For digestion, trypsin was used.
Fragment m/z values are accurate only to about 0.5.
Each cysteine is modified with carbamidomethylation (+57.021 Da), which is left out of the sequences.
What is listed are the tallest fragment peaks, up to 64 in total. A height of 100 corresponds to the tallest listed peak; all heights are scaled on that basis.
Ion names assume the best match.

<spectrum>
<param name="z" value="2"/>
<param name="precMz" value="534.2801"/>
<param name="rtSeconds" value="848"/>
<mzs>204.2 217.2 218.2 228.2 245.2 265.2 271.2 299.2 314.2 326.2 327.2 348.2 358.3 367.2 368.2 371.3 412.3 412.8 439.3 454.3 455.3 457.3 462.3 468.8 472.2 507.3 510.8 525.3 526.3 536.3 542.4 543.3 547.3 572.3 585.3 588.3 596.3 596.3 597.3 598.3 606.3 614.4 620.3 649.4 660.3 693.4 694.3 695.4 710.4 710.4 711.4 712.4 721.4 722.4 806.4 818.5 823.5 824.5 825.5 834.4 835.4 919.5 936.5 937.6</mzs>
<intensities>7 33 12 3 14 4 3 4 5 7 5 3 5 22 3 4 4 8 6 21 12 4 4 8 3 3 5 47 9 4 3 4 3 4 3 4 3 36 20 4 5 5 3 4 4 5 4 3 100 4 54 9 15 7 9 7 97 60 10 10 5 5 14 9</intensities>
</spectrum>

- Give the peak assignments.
  204.2 = y_2; 217.2 = a_2; 245.2 = b_2; 358.3 = b_3; 367.2 = y_3; 368.2 = y_3 iso1; 412.3 = y_8++; 454.3 = y_4 or b_4-H2O; 468.8 = y_9++; 472.2 = b_4; 507.3 = y_5-H2O; 543.3 = b_5; 596.3 = y_6; 614.4 = b_6; 693.4 = y_7-NH3; 710.4 = y_7; 806.4 = y_8-NH3; 823.5 = y_8; 824.5 = y_8 iso1; 919.5 = y_9-NH3; 936.5 = y_9; 937.6 = y_9 iso1

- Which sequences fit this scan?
  MLLNAASYGK 0.99

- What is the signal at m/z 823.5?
  m/z 823.5 is assigned as y_8, that is, the last 8 residues (LNAASYGK), charge 1+.